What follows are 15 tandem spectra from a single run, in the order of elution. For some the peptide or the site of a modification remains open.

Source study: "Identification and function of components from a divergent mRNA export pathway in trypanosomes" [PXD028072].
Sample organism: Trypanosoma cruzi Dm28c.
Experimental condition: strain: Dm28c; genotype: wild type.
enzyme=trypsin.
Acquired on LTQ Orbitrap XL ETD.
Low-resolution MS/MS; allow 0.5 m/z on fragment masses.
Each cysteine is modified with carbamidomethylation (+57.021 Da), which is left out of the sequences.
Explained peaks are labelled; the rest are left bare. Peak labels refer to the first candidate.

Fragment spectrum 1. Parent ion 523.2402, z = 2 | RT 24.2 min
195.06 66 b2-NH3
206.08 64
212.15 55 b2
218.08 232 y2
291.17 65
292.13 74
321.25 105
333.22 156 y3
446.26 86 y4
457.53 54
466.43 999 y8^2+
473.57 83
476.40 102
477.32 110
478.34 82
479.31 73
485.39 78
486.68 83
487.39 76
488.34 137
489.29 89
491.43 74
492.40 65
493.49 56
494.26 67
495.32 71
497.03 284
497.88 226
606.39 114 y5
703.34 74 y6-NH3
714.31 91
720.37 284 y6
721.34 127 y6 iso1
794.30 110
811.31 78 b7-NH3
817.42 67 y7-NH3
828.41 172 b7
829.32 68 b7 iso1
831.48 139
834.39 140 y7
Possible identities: {"NPNNCLDAK": "confident"}
Chemical formula: C41H68N14O16S | Error: +0.0 ppm | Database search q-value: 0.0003

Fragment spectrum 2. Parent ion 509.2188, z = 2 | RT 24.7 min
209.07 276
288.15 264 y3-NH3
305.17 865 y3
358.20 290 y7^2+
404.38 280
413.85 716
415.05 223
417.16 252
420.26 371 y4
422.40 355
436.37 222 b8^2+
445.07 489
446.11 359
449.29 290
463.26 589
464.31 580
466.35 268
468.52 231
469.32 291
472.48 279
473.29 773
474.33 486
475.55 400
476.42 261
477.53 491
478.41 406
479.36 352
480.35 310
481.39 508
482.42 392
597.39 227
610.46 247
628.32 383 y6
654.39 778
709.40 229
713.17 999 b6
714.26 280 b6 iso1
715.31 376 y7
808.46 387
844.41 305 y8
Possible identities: {"[Acetyl]-MESHADTGK": "confident"}
Chemical formula: C40H64N12O17S | Error: -0.3 ppm | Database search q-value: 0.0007 | Source protein: Divalent cation transporter (TCDM_09000, V5D6Z4)

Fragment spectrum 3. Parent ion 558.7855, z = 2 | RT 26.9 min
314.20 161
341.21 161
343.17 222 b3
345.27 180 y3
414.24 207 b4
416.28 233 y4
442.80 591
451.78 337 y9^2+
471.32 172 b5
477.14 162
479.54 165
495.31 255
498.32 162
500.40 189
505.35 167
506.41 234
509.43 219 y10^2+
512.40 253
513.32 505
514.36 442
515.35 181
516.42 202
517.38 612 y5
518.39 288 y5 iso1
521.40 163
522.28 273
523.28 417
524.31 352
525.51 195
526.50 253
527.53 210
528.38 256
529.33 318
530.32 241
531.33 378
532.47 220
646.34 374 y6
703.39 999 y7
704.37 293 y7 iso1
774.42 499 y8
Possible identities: {"VDQAGETAAVR": "confident"}
Chemical formula: C45H77N15O18 | Error: -0.6 ppm | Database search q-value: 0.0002

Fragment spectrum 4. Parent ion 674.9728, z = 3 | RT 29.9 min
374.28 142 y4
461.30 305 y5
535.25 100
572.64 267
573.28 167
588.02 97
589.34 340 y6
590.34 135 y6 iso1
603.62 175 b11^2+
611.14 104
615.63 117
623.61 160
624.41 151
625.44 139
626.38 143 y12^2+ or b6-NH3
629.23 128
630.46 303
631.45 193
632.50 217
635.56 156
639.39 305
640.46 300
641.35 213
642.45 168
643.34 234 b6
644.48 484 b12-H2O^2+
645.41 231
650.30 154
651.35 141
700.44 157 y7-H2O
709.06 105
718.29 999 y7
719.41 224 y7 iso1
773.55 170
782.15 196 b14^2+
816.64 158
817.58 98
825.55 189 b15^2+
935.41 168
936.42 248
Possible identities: {"KADNTIEM[Oxidation]DDGVEQSGAAR": "probable"}
Chemical formula: C79H131N25O35S | Error: +0.3 ppm | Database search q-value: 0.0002 | Source protein: Putative retrotransposon hot spot (RHS) protein (C4B63_403g6, A0A2V2UFS7)

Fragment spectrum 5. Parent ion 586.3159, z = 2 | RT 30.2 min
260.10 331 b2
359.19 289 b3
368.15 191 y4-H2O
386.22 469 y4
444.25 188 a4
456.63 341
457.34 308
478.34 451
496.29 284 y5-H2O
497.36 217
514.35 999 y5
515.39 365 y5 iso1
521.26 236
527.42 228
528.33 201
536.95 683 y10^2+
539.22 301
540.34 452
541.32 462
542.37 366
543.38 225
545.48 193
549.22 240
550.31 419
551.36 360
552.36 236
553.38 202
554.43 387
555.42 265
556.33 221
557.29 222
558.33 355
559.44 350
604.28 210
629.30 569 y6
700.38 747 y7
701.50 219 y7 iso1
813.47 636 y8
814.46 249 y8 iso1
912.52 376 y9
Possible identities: {"VCVLADKPGGR": "confident"}
Chemical formula: C49H86N16O15S | Error: -0.6 ppm | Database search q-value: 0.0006 | Source protein: Hypoxanthine-guanine phosphoribosyltransferase (TCDM_05590, V5DEL0)

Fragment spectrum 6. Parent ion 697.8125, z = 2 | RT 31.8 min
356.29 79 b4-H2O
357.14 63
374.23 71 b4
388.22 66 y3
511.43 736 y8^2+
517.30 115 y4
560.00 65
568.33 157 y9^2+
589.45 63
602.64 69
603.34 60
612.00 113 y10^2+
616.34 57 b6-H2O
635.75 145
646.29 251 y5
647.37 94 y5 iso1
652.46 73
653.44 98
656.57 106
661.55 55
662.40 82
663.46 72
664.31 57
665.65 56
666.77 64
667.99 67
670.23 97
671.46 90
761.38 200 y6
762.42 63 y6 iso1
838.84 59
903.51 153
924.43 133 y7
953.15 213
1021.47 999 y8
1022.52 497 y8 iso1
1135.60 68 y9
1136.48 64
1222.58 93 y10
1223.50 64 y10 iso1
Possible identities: {"TASNPYDEENVR": "confident"}
Chemical formula: C57H87N17O24 | Error: -0.4 ppm | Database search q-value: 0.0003 | Source protein: Flagellar attachment zone protein 1 conserved domain-containing protein (TCDM_00046, V5BXV4)

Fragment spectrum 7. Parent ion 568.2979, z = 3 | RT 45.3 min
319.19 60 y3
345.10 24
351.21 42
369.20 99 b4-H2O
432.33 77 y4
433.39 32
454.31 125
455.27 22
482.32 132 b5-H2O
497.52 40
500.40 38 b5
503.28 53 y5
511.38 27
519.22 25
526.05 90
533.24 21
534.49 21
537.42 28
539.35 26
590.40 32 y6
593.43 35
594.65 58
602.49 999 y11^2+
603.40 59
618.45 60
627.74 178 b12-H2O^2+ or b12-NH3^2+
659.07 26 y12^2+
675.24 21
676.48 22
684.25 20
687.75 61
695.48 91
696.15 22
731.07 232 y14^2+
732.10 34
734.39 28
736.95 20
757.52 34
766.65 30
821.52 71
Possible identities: {"ELSGLPLKDCSAIGSR": "confident"}
Chemical formula: C71H123N21O25S | Error: -0.1 ppm | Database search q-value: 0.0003

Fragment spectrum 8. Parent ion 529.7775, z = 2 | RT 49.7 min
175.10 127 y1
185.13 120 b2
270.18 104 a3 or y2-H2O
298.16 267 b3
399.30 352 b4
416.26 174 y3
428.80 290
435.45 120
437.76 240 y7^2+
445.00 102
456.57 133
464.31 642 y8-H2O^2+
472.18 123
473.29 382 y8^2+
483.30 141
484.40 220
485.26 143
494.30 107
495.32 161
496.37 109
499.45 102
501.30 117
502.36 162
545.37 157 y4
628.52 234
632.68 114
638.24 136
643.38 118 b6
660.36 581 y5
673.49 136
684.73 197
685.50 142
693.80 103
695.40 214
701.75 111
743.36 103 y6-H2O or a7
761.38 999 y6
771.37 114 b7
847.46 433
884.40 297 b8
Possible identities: {"[Acetyl]-AALTDEQIR": "confident"}
Chemical formula: C44H75N13O17 | Error: +0.1 ppm | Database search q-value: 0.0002 | Source protein: Putative centrin-4 (C3747_22g1374c, A0A2V2X7F8)

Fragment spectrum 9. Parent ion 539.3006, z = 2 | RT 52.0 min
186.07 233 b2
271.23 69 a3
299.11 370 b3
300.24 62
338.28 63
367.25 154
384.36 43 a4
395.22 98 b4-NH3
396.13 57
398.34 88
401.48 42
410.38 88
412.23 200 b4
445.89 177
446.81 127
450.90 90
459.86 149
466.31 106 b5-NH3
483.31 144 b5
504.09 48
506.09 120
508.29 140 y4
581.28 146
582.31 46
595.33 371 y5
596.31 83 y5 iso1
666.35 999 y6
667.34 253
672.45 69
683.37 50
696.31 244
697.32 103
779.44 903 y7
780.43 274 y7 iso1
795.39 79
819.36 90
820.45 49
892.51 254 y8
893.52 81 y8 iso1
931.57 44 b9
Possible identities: {"ANILASDVFK": "confident"}
Chemical formula: C49H80N12O15 | Error: +0.0 ppm | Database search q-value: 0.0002 | Source protein: Glutamate dehydrogenase (TCDM_03103, V5B4M0)

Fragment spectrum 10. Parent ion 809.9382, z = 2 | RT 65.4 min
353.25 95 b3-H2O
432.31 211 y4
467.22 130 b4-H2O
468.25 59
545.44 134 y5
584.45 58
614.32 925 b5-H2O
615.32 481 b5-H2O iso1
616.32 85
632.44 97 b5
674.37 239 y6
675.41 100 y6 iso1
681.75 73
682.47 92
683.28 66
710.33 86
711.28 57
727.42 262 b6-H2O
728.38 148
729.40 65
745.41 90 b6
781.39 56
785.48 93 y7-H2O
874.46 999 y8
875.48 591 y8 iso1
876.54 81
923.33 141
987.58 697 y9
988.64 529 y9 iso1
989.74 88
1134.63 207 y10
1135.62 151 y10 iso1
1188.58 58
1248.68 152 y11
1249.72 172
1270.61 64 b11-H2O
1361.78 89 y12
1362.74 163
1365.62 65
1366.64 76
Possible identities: {"EQLNFLAEELTIAK": "confident"}
Chemical formula: C73H119N17O24 | Error: +0.3 ppm | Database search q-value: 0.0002 | Source protein: Sterol 14-alpha demethylase (CYP51, Q7Z1V1)

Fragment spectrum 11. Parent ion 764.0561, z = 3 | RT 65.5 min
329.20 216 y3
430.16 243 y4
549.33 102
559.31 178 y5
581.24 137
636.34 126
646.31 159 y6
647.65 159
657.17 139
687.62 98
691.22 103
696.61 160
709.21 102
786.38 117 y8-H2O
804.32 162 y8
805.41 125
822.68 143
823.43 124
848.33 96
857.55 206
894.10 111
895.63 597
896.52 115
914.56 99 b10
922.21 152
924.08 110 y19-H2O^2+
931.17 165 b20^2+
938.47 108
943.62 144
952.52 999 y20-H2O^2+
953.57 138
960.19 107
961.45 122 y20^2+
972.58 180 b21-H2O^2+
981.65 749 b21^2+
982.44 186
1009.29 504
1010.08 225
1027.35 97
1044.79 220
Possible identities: {"ALAIGANTAMLGSMLAGTSETPGR": "probable"}
Chemical formula: C95H164N28O33S2 | Error: +0.3 ppm | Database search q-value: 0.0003 | Source protein: Inosine-5'-monophosphate dehydrogenase (TCDM_09871, V5BDG8)

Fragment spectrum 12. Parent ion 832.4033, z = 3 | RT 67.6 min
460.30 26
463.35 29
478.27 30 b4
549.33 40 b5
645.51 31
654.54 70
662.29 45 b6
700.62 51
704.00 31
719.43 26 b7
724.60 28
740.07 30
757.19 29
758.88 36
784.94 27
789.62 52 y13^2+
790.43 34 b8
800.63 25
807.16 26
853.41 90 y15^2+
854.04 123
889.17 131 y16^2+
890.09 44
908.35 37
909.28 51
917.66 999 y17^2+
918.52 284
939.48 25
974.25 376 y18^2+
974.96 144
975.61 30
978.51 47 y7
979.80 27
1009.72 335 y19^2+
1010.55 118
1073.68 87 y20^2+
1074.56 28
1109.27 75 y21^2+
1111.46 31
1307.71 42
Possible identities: {"YDAQAIGAGAEAAQTVFNEIYHR": "probable"}
Chemical formula: C110H163N31O36 | Error: +0.1 ppm | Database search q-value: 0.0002 | Source protein: Proteasome subunit alpha type (TCDM_04248, V5B1X4)

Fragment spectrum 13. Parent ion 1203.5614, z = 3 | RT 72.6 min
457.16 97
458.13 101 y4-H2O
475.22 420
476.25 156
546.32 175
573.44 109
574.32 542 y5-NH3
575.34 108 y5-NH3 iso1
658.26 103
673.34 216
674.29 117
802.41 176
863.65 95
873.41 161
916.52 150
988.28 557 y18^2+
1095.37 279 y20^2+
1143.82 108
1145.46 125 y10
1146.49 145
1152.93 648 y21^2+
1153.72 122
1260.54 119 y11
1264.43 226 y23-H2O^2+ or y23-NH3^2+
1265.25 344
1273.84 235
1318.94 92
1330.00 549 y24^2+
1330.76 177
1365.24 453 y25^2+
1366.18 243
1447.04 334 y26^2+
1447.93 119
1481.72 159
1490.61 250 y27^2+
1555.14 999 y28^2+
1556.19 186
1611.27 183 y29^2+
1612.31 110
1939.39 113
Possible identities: {"MNAAIESYALQLDTINSAIESIDSENHSDDVSR": "probable"}
Chemical formula: C149H238N42O60S | Error: +1.1 ppm | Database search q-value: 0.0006 | Source protein: DUF4201 domain-containing protein (TCDM_00116, V5BXZ9)

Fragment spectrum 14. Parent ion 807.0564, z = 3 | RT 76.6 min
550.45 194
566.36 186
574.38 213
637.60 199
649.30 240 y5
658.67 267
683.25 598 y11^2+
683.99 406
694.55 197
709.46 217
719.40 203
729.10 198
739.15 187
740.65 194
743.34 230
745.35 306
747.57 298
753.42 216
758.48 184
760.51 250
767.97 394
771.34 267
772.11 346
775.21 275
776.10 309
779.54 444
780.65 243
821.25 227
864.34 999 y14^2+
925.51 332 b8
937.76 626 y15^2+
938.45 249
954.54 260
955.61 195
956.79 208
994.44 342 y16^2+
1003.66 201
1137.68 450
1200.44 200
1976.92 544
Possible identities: {"GFEVLFMTEPIDEYVM[Oxidation]QQVK": "probable"}
Chemical formula: C110H167N23O34S2 | Error: -0.6 ppm | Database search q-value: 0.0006

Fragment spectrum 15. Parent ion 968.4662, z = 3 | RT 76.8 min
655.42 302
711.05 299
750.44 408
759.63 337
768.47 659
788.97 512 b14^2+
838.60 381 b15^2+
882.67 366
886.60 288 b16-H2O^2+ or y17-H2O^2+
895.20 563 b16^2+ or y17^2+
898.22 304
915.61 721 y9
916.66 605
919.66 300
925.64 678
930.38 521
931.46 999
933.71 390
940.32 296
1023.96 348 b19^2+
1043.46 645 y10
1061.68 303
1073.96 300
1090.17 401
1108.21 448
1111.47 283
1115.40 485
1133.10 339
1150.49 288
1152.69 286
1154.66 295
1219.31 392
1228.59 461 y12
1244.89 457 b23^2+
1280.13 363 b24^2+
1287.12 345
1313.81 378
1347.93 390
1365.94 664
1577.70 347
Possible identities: {"SPSTGENFFFGEYLVNAQGEDVVAGIR": "possible"}